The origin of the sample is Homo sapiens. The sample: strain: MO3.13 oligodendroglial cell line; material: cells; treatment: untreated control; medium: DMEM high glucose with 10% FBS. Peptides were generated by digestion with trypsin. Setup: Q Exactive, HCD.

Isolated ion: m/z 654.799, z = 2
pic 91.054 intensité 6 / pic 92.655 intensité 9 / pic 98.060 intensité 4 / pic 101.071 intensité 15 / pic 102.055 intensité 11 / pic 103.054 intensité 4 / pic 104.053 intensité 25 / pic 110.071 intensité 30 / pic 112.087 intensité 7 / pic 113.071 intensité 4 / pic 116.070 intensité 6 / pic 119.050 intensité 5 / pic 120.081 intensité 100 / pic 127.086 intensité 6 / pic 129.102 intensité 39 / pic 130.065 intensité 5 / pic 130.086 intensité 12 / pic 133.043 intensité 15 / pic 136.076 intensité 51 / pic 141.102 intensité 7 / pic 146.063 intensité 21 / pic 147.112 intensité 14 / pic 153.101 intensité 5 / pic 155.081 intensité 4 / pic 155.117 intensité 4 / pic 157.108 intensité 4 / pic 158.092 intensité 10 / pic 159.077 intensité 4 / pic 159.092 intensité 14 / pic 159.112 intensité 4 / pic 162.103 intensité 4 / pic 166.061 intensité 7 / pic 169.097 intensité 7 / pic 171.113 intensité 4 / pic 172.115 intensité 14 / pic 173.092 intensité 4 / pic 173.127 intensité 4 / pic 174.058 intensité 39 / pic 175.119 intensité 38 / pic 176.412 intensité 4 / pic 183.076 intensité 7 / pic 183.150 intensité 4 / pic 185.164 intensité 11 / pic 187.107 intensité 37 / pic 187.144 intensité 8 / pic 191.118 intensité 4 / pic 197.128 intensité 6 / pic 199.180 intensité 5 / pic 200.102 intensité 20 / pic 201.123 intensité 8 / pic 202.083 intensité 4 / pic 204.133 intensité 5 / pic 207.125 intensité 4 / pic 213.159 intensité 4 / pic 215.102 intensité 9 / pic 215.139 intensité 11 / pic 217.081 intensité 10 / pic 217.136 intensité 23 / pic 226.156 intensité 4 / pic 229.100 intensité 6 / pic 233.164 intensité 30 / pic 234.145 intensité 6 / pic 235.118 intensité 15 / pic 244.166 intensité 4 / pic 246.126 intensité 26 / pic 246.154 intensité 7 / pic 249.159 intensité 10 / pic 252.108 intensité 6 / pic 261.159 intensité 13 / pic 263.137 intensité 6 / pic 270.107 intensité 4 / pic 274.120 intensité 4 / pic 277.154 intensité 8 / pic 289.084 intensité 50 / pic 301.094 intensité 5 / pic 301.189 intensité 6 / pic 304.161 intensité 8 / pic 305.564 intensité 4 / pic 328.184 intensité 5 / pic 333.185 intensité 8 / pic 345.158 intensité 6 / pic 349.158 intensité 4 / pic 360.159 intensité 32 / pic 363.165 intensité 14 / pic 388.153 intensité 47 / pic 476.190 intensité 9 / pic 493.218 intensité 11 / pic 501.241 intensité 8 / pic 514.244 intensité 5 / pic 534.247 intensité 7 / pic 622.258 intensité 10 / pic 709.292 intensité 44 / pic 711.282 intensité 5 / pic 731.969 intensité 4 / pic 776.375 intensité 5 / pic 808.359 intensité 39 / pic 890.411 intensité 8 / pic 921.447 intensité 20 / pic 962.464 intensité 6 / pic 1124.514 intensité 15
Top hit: [Acetyl]-MDVLVSEC[Carbamidomethyl]SAR
Assignment confidence: very strong
Molecular formula: C52H89N15O20S2 | Calculated monoisotopic mass: 1307.5850 Da | Bond coverage: 10 of 10 | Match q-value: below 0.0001 | Protein: Arginine--tRNA ligase, cytoplasmic (RARS1, P54136) | Observed mass: 1307.583 Da | Order not shown by the fragments: none
What each peak is: b_2 289.084 | b_3 388.153 | y_6 709.292 | y_7 808.359 | b_1 174.058 | y_1 175.119 | a_3 360.159 | immonium M 104.053 | a_1 146.063 | y_8 921.447 | immonium C(cam) 133.043 | y_4 493.218 | immonium E 102.055 | y_1-17 158.092 | y_5 622.258 | y_4-17 476.190 | y_3 333.185 | b_4 501.241 | y_2 246.154 | immonium R-17 112.087 | internal DVL 328.184 | y_1-18 157.108